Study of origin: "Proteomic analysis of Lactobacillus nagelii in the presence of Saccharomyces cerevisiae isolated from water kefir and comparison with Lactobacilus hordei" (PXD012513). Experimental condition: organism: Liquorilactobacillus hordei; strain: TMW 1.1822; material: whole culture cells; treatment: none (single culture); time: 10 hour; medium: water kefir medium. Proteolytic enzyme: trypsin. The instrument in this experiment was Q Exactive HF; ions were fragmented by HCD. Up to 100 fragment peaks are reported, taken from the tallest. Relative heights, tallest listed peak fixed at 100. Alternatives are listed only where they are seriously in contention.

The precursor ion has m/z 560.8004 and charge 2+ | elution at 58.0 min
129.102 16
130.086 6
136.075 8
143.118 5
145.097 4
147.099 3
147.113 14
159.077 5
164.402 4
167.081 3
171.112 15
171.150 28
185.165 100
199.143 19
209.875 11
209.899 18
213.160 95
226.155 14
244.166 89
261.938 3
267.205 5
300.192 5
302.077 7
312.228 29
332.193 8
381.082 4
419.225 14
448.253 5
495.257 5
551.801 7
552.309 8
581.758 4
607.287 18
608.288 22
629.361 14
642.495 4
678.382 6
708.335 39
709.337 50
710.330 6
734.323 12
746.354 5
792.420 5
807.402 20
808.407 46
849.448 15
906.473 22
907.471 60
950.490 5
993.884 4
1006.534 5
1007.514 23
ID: LGTGNSFTVPK (prob. 0.99)
Modifications: none
Molecular formula: C50H81N13O16
Precursor error: -5.5 ppm
Matched intensity: 24%
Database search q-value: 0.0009
Source protein: Signal peptidase I (BSQ49_06195, A0A3Q8C9M0)
Protein positions: 137-147
Measured neutral mass: 1119.586 Da
Stretches of unproven order: S6-V9
What each peak is:
y2+: 244.166
y10+: 1007.514
y1-H2O+: 129.102
y8+: 849.448
b2+: 171.112
y1+: 147.113
y2-H2O+: 226.155
p-H2O++: 551.801
y1-NH3+: 130.086
y6+: 678.382
a2+: 143.118
y10-H2O++: 495.257
y7+: 792.420
y9+: 950.490
Likely also present: LVVVTGMSGAGK, charge 2, m/z 559.81; its peaks: b2+ 213.160, b3+ 312.228, y4+ 332.193, y5+ 419.225, y7+ 607.287, y8+ 708.335, y9+ 807.402, y10+ 906.473